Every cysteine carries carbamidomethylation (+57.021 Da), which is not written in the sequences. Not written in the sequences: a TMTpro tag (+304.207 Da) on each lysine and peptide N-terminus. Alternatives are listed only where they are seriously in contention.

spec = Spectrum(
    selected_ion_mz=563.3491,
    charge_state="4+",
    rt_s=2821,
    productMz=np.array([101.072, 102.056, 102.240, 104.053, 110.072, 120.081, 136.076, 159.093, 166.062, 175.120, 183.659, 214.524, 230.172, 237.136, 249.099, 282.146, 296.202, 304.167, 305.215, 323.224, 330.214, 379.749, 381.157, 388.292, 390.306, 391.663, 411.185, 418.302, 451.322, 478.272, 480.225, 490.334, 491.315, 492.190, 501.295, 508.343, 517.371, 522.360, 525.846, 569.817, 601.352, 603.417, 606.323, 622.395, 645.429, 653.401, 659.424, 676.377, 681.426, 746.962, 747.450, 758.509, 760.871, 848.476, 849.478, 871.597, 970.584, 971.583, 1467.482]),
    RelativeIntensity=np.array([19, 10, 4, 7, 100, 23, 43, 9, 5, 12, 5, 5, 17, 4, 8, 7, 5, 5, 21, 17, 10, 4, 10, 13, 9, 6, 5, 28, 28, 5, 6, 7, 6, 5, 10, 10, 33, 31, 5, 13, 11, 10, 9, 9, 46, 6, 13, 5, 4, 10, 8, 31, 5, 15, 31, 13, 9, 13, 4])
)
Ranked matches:
1. IVQLLLQHGADVHAK (99%)
PTMs: only the fixed ones | Precursor error: +7.4 ppm | Share of listed intensity explained: 52% | Cleavages seen: 11 of 14 | Organism: Mus musculus | Order taken from the database: L6-Q7, G9-D11
What each peak is:
451.322: y1
522.360: y2
659.424: y3
330.214: y3^2
379.749: y4^2
501.295: y7^2
569.817: y8^2
418.302: b1
517.371: b2
645.429: b3
758.509: b4
871.597: b5
390.306: a1
237.136: internal VH
381.157: internal HGAD
101.072: immonium Q
110.072: immonium H
305.215: whole tag

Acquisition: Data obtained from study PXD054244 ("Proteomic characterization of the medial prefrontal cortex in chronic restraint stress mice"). Source species: Mus musculus. Sample conditions: material: medial prefrontal cortex. The peptides result from digestion with trypsin. The instrument in this experiment was Orbitrap Fusion Lumos.